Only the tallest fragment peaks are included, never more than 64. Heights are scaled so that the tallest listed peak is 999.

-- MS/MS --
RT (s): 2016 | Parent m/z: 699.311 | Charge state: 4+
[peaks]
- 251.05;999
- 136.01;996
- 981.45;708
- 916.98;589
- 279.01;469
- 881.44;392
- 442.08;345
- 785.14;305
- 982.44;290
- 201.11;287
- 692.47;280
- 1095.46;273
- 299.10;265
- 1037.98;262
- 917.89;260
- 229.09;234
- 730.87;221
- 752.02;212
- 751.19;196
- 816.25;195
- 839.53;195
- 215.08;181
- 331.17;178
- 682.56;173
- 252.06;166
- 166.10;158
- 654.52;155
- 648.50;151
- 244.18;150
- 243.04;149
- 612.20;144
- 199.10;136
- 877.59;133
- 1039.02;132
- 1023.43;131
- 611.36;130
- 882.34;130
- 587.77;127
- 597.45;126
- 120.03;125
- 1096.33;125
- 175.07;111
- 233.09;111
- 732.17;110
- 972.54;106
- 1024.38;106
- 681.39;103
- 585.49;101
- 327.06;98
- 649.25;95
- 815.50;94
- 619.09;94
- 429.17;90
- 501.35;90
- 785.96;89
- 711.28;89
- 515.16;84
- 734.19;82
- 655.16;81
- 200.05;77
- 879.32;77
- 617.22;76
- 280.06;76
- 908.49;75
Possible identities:
- DYYYDIEAMEHLQAFIADC[+57.0215]DRR - 99%
Elemental formula: C122H176N32O40S2
Matched intensity: 50%
Backbone bonds with an ion: 9 of 21
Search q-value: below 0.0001
Taxon: Drosophila melanogaster
Residues whose order the peaks leave open: D1-Y2, D5-I6, M9-E10, H11-D20
Fragment assignments: {"175.07": "y_1", "331.17": "y_2", "166.10": "y_2++", "751.19": "y_12++", "501.35": "y_12+++", "881.44": "y_14++", "916.98": "y_15++", "981.45": "y_16++", "730.87": "y_18+++", "785.14": "y_19+++", "839.53": "y_20+++", "279.01": "b_2", "442.08": "b_3", "429.17": "y_3-NH3", "617.22": "y_10-H2O++", "251.05": "a_2", "1095.46": "y_18++ or b_18++", "120.03": "imm. F", "136.01": "imm. Y"}

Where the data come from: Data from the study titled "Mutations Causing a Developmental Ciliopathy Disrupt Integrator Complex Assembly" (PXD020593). Species in the dataset: Drosophila melanogaster and Homo sapiens. Sample details: strain: S2. Enzyme: trypsin. Spectrometer: Orbitrap Fusion. Low-resolution MS/MS; allow 0.5 m/z on fragment masses.